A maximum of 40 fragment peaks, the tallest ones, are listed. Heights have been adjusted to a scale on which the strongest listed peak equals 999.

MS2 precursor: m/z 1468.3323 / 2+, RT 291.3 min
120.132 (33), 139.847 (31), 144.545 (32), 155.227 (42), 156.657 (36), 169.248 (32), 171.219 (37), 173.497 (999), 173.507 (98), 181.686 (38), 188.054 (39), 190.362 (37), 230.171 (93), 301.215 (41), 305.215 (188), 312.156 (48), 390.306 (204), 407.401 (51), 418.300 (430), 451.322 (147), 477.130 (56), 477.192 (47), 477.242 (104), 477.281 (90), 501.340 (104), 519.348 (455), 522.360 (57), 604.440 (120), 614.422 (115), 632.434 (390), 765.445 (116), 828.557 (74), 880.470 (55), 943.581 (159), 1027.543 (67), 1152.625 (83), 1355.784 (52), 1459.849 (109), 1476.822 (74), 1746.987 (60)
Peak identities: 451.32 is y1 | 522.36 is y2 | 765.45 is y4 | 880.47 is y5 | 1027.54 is y6 | 1459.85 is y7 | 1152.63 is y15++ | 418.30 is b1 | 519.35 is b2 | 632.43 is b3 | 828.56 is b5 | 943.58 is b6 | 1476.82 is b11 | 501.34 is b2-H2O | 614.42 is b3-H2O | 390.31 is a1 | 604.44 is a3 | 312.16 is int PVD | 305.22 is whole tag
Best match: (tmtpro)-ITLPVDFVTADK(tmtpro)FDENAK(tmtpro)
Conf.: 0.99
Molecular formula: C116[13C]21H218N24[15N]6O39
Mass error: -0.8 ppm
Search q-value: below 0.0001
From protein: Phosphoglycerate kinase 1 (Pgk1, P09411)
Protein positions: 280-297
Organism: Mus musculus
Measured neutral mass: 2934.650 Da
Order taken from the database: P4-V5, F7-D11, E15-N16

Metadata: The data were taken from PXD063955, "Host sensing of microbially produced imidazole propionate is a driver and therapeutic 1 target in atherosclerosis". Derived from Mus musculus. Protease: trypsin. Mass spectrometer: Orbitrap Fusion. Fragmentation method: HCD.